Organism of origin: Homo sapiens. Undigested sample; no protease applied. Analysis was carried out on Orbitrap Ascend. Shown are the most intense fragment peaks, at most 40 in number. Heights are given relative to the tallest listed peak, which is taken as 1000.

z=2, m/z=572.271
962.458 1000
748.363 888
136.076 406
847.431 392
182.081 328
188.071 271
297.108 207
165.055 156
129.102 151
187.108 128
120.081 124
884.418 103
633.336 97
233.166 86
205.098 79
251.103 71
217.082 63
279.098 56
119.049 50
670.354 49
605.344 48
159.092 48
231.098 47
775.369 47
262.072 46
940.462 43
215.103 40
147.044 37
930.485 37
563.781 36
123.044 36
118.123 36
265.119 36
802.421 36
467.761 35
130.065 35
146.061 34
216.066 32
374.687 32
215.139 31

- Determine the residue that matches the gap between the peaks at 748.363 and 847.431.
  A residue mass of 99.068, that of valine (V), matches the observed gap of 99.068.

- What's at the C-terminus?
  Tyrosine (Y).

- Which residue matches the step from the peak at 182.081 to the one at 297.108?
  Gap: 115.027 | Match: aspartate (D) | Residue mass: 115.027

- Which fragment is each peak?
  imm Y	136.08
y1	182.08
DV-CO internal	187.11
DV internal	215.10
a2	265.12
y2-H2O	279.10
y2	297.11
b6++	374.69
a5	605.34
b5	633.34
b6	748.36
b7	847.43
b8	962.46

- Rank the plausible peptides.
  YERALDVDY
Assignment confidence: very strong, 99%

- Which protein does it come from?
  Crooked neck-like protein 1 (CRNKL1, Q9BZJ0), residues 265 to 273.